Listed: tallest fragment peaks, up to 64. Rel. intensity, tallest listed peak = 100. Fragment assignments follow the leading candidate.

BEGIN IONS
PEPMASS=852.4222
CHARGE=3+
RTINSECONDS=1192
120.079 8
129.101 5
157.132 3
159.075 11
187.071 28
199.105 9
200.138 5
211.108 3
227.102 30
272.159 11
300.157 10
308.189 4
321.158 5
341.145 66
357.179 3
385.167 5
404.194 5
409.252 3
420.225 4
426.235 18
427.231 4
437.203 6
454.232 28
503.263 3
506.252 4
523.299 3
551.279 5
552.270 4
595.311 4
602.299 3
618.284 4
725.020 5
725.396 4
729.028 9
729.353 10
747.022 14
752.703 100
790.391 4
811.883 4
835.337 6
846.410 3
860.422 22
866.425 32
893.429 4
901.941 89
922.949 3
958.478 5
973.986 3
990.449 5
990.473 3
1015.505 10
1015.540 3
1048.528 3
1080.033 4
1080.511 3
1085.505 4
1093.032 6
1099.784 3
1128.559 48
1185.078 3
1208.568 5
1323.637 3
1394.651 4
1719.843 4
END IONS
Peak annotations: -
First choice: no confident match
Observed mass: 2554.245 Da

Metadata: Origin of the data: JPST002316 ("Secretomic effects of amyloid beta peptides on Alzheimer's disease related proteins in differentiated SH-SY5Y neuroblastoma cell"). The sample was taken from Homo sapiens. Sample details: strain: SH-SY5Y; material: culture medium (secretome); differentiation: retinoic acid and BDNF; dose: 100 µg/mL; medium: DMEM with 10% FBS; method: nanoLC ZenoTOF 7600 DDA. Protease: trypsin. Fragmentation by HCD.